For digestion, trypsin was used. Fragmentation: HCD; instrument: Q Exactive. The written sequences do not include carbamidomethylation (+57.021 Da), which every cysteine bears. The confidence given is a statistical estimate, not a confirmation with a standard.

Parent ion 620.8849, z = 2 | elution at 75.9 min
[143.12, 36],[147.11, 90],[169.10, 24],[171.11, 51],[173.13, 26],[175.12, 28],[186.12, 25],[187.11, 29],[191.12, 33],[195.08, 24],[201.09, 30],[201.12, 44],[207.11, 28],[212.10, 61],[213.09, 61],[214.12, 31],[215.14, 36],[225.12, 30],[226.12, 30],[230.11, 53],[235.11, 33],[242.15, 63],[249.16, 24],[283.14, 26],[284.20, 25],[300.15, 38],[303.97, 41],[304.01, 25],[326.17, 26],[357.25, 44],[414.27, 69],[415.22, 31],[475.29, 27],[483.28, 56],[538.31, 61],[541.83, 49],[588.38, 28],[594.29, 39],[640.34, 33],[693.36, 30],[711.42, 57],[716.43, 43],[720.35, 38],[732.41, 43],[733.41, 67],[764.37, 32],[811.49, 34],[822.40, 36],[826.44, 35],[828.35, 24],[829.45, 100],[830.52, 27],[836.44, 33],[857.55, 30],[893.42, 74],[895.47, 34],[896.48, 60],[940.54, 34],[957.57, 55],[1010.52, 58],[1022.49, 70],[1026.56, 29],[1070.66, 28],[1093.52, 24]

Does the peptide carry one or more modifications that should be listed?
No, none.

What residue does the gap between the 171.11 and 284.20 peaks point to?
The gap comes to 113.09. The residue that fits is leucine or isoleucine (L/I), residue mass 113.08.

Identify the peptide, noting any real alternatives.
VALQLQLNTIK
Confidence in the match: 0.99
Alternatives: none

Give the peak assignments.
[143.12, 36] [a2],[147.11, 90] [y1],[169.10, 24] [unknown],[171.11, 51] [b2],[173.13, 26] [unknown],[175.12, 28] [unknown],[186.12, 25] [unknown],[187.11, 29] [unknown],[191.12, 33] [unknown],[195.08, 24] [unknown],[201.09, 30] [unknown],[201.12, 44] [unknown],[207.11, 28] [unknown],[212.10, 61] [unknown],[213.09, 61] [unknown],[214.12, 31] [unknown],[215.14, 36] [unknown],[225.12, 30] [unknown],[226.12, 30] [unknown],[230.11, 53] [unknown],[235.11, 33] [unknown],[242.15, 63] [unknown],[249.16, 24] [unknown],[283.14, 26] [unknown],[284.20, 25] [b3],[300.15, 38] [unknown],[303.97, 41] [unknown],[304.01, 25] [unknown],[326.17, 26] [unknown],[357.25, 44] [unknown],[414.27, 69] [unknown],[415.22, 31] [unknown],[475.29, 27] [y4],[483.28, 56] [unknown],[538.31, 61] [unknown],[541.83, 49] [unknown],[588.38, 28] [y5],[594.29, 39] [unknown],[640.34, 33] [unknown],[693.36, 30] [unknown],[711.42, 57] [unknown],[716.43, 43] [y6],[720.35, 38] [unknown],[732.41, 43] [unknown],[733.41, 67] [unknown],[764.37, 32] [unknown],[811.49, 34] [y7-H2O],[822.40, 36] [unknown],[826.44, 35] [unknown],[828.35, 24] [unknown],[829.45, 100] [unknown],[830.52, 27] [unknown],[836.44, 33] [unknown],[857.55, 30] [unknown],[893.42, 74] [unknown],[895.47, 34] [unknown],[896.48, 60] [unknown],[940.54, 34] [y8-NH3],[957.57, 55] [y8],[1010.52, 58] [unknown],[1022.49, 70] [unknown],[1026.56, 29] [unknown],[1070.66, 28] [y9],[1093.52, 24] [unknown]

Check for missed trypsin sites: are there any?
None present.

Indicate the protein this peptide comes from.
Dystonin (DST, A0AAA9SCC2), residues 5005 to 5015.